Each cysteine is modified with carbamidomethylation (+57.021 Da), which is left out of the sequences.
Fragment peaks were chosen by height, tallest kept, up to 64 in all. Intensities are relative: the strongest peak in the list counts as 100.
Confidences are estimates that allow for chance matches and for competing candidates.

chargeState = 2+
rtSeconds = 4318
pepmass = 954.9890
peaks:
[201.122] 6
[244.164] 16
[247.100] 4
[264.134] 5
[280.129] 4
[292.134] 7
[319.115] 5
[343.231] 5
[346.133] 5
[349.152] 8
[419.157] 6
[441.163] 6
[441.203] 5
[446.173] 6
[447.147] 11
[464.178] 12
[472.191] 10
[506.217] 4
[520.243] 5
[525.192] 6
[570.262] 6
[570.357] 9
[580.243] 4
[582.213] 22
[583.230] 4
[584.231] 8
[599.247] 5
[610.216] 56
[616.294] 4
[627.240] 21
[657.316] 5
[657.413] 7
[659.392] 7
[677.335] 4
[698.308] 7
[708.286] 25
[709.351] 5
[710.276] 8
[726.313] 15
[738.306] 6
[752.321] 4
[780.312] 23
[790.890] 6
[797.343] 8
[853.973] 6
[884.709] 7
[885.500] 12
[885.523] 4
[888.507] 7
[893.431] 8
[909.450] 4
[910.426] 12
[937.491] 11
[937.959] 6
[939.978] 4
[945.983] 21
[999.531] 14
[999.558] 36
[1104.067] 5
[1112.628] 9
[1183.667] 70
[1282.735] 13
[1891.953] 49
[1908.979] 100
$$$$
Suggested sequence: QYGDYVALNEVSLNVPK
Est. probability: 99%
PTMs: none
Elemental formula: C86H133N21O28
Monoisotopic mass: 1907.9629 Da
Error: +0.3 ppm
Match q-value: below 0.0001
Protein match: ABC-2 type transport system ATP-binding protein (SAMN05444388_102630, A0A1M5JP56)
Taxon: Flavobacterium johnsoniae
Observed mass: 1907.963 Da
Order not shown by the fragments: Q1-Y2, E10-S12, L13-N14, P16-K17
Ion assignments: y2+ at 244.164 | y3+ at 343.231 | y5+ at 570.357 | y8+ at 885.500 | y9+ at 999.558 | y10+ at 1112.628 | y11+ at 1183.667 | y12+ at 1282.735 | b2+ at 292.134 | b3+ at 349.152 | b4+ at 464.178 | b5+ at 627.240 | b6+ at 726.313 | b7+ at 797.343 | b8+ at 910.426 | b4-H2O+ at 446.173 | b4-NH3+ at 447.147 | b5-NH3+ at 610.216 | b6-H2O+ at 708.286 | b7-NH3+ at 780.312 | a2+ at 264.134 | a5+ at 599.247 | prec-H2O++ at 945.983 | prec+ at 1908.979 | int SL at 201.122

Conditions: The sample was taken from Flavobacterium johnsoniae. Sample details: medium: CYE medium. The peptides result from digestion with trypsin. The instrument was timsTOF Pro.